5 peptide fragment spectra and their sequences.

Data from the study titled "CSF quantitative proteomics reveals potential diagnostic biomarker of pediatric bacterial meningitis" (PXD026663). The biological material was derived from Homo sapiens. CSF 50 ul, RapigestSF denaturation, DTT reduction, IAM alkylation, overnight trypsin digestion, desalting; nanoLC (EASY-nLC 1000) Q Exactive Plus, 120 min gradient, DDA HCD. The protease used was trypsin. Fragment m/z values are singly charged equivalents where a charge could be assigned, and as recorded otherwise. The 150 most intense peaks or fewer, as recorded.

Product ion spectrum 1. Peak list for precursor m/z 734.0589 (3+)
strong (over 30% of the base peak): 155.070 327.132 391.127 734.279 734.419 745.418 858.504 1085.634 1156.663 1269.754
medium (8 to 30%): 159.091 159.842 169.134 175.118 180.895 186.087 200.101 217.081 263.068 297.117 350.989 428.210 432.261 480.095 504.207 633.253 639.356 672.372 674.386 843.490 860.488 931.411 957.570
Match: M(ox)DQLEGQLLAQVLALEKER, 99%
Fragment annotation: 175.118 y1, 186.087 internal-GQ, 200.101 internal-AQ, 263.068 b2, 391.127 b3, 428.210 internal-QLEG, 432.261 y3, 504.207 b4, 633.253 b5, 674.386 y5, 745.418 y6, 858.504 y7, 931.411 b8, 957.570 y8, 1085.634 y9, 1156.663 y10, 1269.754 y11

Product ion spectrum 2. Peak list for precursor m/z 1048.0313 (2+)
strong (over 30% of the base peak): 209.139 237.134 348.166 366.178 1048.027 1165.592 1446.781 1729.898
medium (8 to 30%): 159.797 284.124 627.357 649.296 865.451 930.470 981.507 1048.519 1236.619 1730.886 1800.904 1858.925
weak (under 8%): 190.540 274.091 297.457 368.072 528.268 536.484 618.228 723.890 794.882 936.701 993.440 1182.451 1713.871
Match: HVEPGEPLAPSPQEPQAVGR, 90%
Fragment annotation: 209.139 a2, 237.134 b2, 284.124 internal-EPG, 348.166 b3-H2O, 366.178 b3, 627.357 y6, 649.296 b6, 723.890 y14 2+, 865.451 y17 2+, 930.470 b9, 981.507 y9, 1048.027 prec 2+, 1048.519 prec 2+ M+1, 1165.592 y11, 1236.619 y12, 1446.781 y14, 1729.898 y17, 1730.886 y17 M+1, 1858.925 y18

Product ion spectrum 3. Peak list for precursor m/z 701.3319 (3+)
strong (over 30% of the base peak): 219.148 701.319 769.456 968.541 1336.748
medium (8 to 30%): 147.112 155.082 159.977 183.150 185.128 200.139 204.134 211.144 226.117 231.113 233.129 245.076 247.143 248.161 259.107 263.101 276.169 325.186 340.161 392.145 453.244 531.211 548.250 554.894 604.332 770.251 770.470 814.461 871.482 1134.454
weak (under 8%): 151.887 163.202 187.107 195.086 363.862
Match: (pyro)-QFGPYC(cam)GHGFPGPLNIETK, 90%
Fragment annotation: 147.112 y1, 231.113 a2, 248.161 y2, 259.107 b2, 325.186 internal-PLN, 604.332 y5, 814.461 y7, 871.482 y8, 968.541 y9, 1134.454 b10

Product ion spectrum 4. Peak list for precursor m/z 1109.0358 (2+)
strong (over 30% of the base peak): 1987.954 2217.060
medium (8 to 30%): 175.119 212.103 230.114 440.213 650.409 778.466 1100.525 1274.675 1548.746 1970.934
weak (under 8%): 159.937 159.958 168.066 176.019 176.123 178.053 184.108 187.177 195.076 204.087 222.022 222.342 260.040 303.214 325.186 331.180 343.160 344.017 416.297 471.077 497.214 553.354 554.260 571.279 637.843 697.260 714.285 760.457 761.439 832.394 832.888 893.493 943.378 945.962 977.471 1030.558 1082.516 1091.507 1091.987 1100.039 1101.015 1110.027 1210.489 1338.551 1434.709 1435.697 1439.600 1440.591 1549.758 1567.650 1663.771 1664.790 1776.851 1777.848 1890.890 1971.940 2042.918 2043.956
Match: TQPNLDNC(cam)PFHDQPHLKR, 99%
Fragment annotation: 175.119 y1, 176.123 y1 M+1, 212.103 b2-H2O, 230.114 b2, 303.214 y2, 325.186 internal-PNL, 343.160 internal-NLD, 416.297 y3, 440.213 internal-PNLD, 497.214 internal-PFHD, 553.354 y4, 637.843 y10 2+, 650.409 y5, 714.285 internal-PNLDNC(cam), 761.439 y6-NH3, 778.466 y6, 832.394 y13 2+, 832.888 y13 2+ M+1, 893.493 y7, 943.378 b8, 945.962 y15 2+, 1030.558 y8, 1100.039 prec-H2O 2+, 1100.525 prec-NH3 2+, 1274.675 y10, 1434.709 y11, 1439.600 b12, 1548.746 y12, 1549.758 y12 M+1, 1567.650 b13, 1663.771 y13, 1776.851 y14, 1777.848 y14 M+1, 1890.890 y15, 1970.934 y16-NH3, 1971.940 y16-NH3 M+1, 1987.954 y16, 2042.918 b17, 2217.060 prec

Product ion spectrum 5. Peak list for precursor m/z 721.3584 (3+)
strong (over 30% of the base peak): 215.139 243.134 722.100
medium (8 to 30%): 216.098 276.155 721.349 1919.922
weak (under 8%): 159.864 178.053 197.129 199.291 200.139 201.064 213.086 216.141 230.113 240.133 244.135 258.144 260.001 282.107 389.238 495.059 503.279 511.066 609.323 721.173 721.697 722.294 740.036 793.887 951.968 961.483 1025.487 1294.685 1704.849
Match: IESQTQEEVRDSKENIEK, 90%
Fragment annotation: 215.139 a2, 216.098 internal-SQ, 216.141 a2 M+1, 230.113 internal-QT, 243.134 b2, 244.135 b2 M+1, 258.144 y2-H2O, 276.155 y2, 389.238 y3, 503.279 y4, 609.323 y10 2+, 793.887 y13-NH3 2+, 1704.849 y14, 1919.922 y16